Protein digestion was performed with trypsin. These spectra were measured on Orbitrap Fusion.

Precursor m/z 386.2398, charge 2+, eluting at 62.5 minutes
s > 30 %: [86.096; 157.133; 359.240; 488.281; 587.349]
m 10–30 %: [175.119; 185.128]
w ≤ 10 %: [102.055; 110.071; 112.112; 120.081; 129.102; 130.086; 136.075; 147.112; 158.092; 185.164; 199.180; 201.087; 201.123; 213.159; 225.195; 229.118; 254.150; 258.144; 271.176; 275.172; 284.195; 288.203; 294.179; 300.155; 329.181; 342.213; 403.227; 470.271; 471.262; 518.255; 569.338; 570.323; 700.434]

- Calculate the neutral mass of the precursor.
  770.465 Da; that is (m/z − 1.00728) times 2.

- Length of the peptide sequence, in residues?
  The peptide has 7 residues.

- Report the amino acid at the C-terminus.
  Arginine, R.

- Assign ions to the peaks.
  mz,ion
86.096,imm(L/I)
102.055,imm(E)
157.133,a2
158.092,y1-NH3
175.119,y1
185.128,b2
185.164,internal-IV-CO
201.087,internal-EA
201.123,internal-VE-CO
213.159,internal-IV
229.118,internal-VE
271.176,y2-NH3
284.195,b3
288.203,y2
294.179,y5^2
300.155,internal-VEA
342.213,y3-NH3
359.240,y3
470.271,y4-H2O
488.281,y4
569.338,y5-H2O
570.323,y5-NH3
587.349,y5
700.434,y6

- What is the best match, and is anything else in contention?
  AIVEALR
Reliability: 99%
Also possible: none close